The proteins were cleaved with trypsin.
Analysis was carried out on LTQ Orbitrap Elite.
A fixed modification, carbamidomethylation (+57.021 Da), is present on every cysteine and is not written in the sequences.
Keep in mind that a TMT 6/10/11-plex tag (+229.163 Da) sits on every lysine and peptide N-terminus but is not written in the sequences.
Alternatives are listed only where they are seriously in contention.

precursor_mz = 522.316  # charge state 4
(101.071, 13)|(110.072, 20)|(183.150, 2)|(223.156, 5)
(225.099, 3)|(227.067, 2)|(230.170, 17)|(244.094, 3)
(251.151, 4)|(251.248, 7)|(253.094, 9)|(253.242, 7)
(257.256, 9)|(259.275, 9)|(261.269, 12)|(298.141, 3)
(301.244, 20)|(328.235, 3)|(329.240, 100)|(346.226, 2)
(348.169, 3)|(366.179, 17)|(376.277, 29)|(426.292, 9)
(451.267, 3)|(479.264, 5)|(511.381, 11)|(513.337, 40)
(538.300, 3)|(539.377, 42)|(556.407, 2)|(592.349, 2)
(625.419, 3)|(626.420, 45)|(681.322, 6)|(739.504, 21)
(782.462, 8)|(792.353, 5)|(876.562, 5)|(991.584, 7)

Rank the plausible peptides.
{"VPLQDSLLDHILHK": 0.99}

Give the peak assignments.
y1 376.277; y2 513.337; y3 626.420; y4 739.504; y5 876.562; y6 991.584; b1 329.240; b2 426.292; b3 539.377; b5 782.462; a1 301.244; a3 511.381; int HI-CO 223.156; int DH-CO 225.099; int QD 244.094; int HI 251.151; int DH 253.094; int LDH 366.179; int LLDH 479.264; imm. Q 101.071; imm. H 110.072; intact tag 230.170

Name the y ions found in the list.
y1, y2, y3, y4, y5 and y6.

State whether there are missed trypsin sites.
Missed cleavages: none.

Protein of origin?
DUF5580 domain-containing protein (MGAL_10B053419, A0A8B6D7Z3), residues 471 to 484; it is shared, with other genes numbering 1.